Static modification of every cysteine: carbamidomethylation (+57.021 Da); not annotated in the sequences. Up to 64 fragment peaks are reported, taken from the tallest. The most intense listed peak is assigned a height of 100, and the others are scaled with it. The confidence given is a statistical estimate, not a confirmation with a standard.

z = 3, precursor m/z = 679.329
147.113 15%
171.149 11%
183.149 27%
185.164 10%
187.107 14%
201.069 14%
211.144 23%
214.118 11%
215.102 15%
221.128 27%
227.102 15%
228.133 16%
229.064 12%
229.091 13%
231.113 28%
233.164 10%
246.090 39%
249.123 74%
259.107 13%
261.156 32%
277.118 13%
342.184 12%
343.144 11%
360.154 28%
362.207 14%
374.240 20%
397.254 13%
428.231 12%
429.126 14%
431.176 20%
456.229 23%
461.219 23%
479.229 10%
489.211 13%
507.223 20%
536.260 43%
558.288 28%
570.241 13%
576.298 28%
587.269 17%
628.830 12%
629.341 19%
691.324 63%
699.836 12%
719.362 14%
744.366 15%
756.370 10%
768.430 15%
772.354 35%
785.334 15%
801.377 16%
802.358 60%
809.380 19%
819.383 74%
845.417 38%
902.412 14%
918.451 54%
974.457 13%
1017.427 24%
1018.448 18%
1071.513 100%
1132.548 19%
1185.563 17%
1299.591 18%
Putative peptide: EFTFLVNNPETDTMHIK 0.99
Chemical formula: C91H138N22O29S
Monoisotopic mass: 2034.9721 Da
Bonds covered: 12 of 16
Species: Nezara viridula
Order not shown by the fragments: E1-F2, T3-F4, T13-M14, H15-I16
Peak identities:
- y1, 147.11
- y3, 397.25
- y5, 629.34
- y6, 744.37
- y7, 845.42
- y8, 974.46
- y9, 1071.51
- y9²⁺, 536.26
- y10, 1185.56
- y11, 1299.59
- y12²⁺, 699.84
- y13²⁺, 756.37
- b2, 277.12
- y12-NH3²⁺, 691.32
- b2-H2O, 259.11
- b3-H2O, 360.15
- b4-H2O, 507.22
- a2, 249.12
- internal-TFL, 362.21

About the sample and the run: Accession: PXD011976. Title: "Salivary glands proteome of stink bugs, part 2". The origin of the sample is Nezara viridula. Conditions of this sample: material: salivary glands; sex and stage: mature female; extract: soluble protein extract, trypsin digest. Cleavage enzyme: trypsin. What were the spectra measured on? Q Exactive Plus.